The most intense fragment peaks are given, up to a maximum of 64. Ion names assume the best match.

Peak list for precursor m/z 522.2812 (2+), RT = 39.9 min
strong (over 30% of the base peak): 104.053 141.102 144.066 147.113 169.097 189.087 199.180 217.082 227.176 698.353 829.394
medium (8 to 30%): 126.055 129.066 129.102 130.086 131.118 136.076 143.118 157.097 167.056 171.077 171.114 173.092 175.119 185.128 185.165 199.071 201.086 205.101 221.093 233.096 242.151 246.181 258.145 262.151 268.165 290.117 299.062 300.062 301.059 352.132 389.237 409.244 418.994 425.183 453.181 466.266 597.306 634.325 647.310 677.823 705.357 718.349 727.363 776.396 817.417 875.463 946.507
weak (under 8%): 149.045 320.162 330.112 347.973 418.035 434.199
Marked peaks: 147.11 is y1 +K; 389.24 is y3 +LE; 634.33 is y5 +NM; 705.36 is y6 +A; 776.40 is y7 +A; 875.46 is y8 +V; 946.51 is y9 +A; 169.10 is b2 +PA; 268.17 is b3 +V; 129.10 is y1-H2O; 130.09 is y1-NH3; 258.15 is y2-H2O; 141.10 is a2; 242.15 is internal AVA; 104.05 is M immonium
First choice: PAVAANMLEK
Assignment confidence: 0.99
Mods: none | Error: -0.3 ppm | Bonds covered: 7 of 9 | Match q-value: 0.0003 | Protein: adenylate kinase (CHLRE_12g519950v5, A0A2K3D425) | Protein's organism: Chlamydomonas reinhardtii | Observed mass: 1042.548 Da

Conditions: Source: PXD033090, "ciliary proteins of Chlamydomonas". The biological material was derived from Chlamydomonas reinhardtii. Experimental condition: strain: 21gr (CC-1690, mt+); genotype: wild type; material: cilia. Proteins were subjected to digestion with trypsin. MS instrument: Q Exactive HF | fragmentation: HCD.